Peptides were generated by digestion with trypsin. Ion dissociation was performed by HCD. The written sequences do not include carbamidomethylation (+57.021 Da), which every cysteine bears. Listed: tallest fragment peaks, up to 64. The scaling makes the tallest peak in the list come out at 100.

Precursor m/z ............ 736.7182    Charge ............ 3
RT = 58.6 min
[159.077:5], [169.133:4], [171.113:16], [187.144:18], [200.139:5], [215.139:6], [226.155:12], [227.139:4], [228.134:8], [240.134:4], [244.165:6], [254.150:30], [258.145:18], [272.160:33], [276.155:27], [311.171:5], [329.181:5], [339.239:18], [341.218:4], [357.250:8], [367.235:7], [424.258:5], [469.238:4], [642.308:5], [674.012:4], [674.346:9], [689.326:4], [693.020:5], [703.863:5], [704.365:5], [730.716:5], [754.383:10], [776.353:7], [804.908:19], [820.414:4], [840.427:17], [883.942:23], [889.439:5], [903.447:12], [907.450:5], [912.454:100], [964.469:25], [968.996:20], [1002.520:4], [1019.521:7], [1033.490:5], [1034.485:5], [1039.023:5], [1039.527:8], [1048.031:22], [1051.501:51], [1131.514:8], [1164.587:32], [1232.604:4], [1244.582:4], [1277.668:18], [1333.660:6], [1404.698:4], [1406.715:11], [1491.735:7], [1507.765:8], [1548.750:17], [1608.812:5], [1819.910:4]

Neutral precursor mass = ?
2207.133 Da, which is the difference m/z − 1.00728 multiplied by 3.

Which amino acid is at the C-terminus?
K = lysine.

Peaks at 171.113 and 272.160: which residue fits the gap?
Gap of 101.047 observed, consistent with residue mass 101.048 for threonine (T).

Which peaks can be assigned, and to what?
276.155 = y2 +EK, 820.414 = y7, 907.450 = y8 +S, 964.469 = y9 +G, 1051.501 = y10 +S, 1164.587 = y11 +L, 1277.668 = y12 +L, 1406.715 = y13 +E, 703.863 = y13 2+, 1507.765 = y14 +T, 754.383 = y14 2+, 1608.812 = y15 +T, 804.908 = y15 2+, 840.427 = y16 2+ +A, 883.942 = y17 2+ +S, 912.454 = y18 2+ +G, 968.996 = y19 2+ +L, 1019.521 = y20 2+ +T, 1048.031 = y21 2+ +G, 171.113 = b2 +IG, 272.160 = b3 +T, 258.145 = y2-H2O, 889.439 = y8-H2O, 1033.490 = y10-H2O, 1034.485 = y10-NH3, 903.447 = y18-H2O 2+, 1039.023 = y21-H2O 2+, 254.150 = b3-H2O, 367.235 = b4-H2O, 424.258 = b5-H2O, 244.165 = a3, 730.716 = p-H2O 3+, 159.077 = internal-GT, 187.144 = internal-TL-CO, 215.139 = internal-TL, 329.181 = internal-GTLG, 704.365 = y13 2+ isotope, 1039.527 = y21-H2O 2+ isotope

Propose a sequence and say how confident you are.
IGTLGSATTELLSGSTRTADEK 99%

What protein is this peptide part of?
Zinc finger protein 106 (ZNF106, Q9H2Y7), residues 604 to 625.

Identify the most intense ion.
m/z 912.454 is identified as y18 2+, representing the last 18 residues (GSATTELLSGSTRTADEK), charge 2+.

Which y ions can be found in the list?
y2, y7, y8, y9, y10, y11, y12, y13, y14, y15, y16, y17, y18, y19, y20 and y21.

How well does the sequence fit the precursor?
The calculated m/z comes out at 736.7166, for an error of +2.1 ppm.